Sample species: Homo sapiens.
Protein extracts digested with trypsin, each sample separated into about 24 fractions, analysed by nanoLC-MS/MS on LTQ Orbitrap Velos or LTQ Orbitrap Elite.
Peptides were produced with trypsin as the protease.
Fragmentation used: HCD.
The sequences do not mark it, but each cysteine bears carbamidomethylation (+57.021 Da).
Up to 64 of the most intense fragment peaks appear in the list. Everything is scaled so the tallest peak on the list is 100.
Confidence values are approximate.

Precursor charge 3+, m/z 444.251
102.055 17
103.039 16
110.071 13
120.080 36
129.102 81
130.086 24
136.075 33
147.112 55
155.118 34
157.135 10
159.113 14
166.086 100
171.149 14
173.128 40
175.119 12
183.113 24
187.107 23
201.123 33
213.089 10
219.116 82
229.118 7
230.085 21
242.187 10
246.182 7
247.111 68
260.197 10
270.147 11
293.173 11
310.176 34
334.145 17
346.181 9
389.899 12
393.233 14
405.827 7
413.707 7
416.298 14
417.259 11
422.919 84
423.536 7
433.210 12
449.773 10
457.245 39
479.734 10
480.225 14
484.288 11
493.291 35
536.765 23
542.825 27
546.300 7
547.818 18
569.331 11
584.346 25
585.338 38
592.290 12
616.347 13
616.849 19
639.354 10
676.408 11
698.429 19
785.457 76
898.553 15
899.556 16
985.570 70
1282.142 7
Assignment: VM[+15.9949]VSISLKFYK
Est. probability: 0.99
Chemical formula: C63H103N13O16S; Share of listed intensity explained: 72%; Cleavages seen: 10 of 10; Source protein: Actin-related protein 2/3 complex subunit 2 (ARPC2, O15144); Position in protein: 55-65; Protein's organism: Homo sapiens; Measured neutral mass: 1329.731 Da
Ion assignments:
mz,ion
147.112,y1
310.176,y2
457.245,y3
585.338,y4
293.173,y4++
698.429,y5
785.457,y6
393.233,y6++
898.553,y7
449.773,y7++
985.570,y8
493.291,y8++
542.825,y9++
616.347,y10++
247.111,b2
346.181,b3
433.210,b4
546.300,b5
129.102,y1-H2O
130.086,y1-NH3
484.288,y8-H2O++
584.346,y10-CH4SO++
183.113,b2-CH4SO
569.331,b6-CH4SO
219.116,a2
422.919,precursor-CH4SO+++
159.113,internal VS-CO
173.128,internal SI-CO
187.107,internal VS
201.123,internal SI
242.187,internal LK
334.145,internal M[+15.9949]VS
120.080,Imm-F
136.075,Imm-Y
616.849,y10++ iso1
899.556,y7 iso1